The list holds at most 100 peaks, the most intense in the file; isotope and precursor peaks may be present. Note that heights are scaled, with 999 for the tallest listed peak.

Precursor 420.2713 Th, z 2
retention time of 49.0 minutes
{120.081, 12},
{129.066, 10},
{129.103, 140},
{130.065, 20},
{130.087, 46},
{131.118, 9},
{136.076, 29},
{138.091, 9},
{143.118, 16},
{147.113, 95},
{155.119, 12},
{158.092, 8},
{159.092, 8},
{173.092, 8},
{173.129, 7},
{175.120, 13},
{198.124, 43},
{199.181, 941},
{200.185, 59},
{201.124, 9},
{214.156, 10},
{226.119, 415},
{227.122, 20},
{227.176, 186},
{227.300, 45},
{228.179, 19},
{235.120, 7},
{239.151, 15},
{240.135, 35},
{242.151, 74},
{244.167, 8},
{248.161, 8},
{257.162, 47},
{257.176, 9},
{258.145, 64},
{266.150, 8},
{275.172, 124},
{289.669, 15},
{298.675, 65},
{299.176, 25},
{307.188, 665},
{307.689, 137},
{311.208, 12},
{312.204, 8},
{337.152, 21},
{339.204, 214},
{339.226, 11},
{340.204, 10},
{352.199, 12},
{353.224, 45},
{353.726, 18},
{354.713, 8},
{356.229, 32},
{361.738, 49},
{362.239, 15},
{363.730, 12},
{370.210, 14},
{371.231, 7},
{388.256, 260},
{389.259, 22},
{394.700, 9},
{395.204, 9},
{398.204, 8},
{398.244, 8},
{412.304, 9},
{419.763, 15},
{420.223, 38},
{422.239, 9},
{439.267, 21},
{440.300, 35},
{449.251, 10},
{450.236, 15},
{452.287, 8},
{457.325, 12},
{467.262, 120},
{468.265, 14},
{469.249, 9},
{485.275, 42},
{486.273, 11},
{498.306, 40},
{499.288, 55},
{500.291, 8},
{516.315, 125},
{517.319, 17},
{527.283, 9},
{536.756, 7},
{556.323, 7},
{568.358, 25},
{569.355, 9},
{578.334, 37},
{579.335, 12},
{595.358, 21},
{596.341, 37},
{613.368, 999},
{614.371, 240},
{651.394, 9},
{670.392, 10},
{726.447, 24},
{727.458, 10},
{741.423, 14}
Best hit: LLPQIQK
Probability: 99%
PTMs: none; Formula: C39H70N10O10; Error: +0.5 ppm; Matched intensity: 85%; Bonds covered: 6 of 6; Residues whose order the peaks leave open: none
Fragment matches: 613.37 is y5, 199.18 is a2, 307.19 is y5(2+), 226.12 is int PQ, 388.26 is y3, 614.37 is y5+i, 339.20 is int LPQ, 227.18 is b2, 129.10 is y1-H2O, 307.69 is y5(2+)+i, 516.32 is y4, 275.17 is y2, 467.26 is int PQIQ, 147.11 is y1, 242.15 is int QI, 298.68 is y5-NH3(2+), 258.15 is y2-NH3, 200.19 is a2+i, 499.29 is y4-NH3, 257.16 is y2-H2O, 130.09 is y1-NH3, 198.12 is int PQ-CO, 498.31 is y4-H2O, 596.34 is y5-NH3, 299.18 is y5-NH3(2+)+i, 726.45 is y6, 389.26 is y3+i, 227.12 is int PQ+i, 228.18 is b2+i, 517.32 is y4+i, 468.27 is int PQIQ+i, 370.21 is int QIQ, 363.73 is y6(2+), 214.16 is int QI-CO, 340.20 is int LPQ+i, 500.29 is y4-NH3+i, 452.29 is b4, 371.23 is y3-NH3

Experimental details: Sample source (organism): Arabidopsis thaliana. Seedlings in ½ MS or nitrogen-free ½ MS overnight, 50 µM biotin 1 h; streptavidin pull-down, on-bead trypsin digestion; nanoLC C18 120 min gradient, Orbitrap Exploris 480 DDA with FAIMS (CV −45/−60/−75 V). Conditions of this sample: strain: Col-0; material: seedlings, 7-day-old; extract: streptavidin pull-down of biotinylated proteins, on-bead trypsin digest. Proteolytic enzyme: trypsin. The measurements used Orbitrap Exploris 480 as the mass spectrometer and HCD for fragmentation.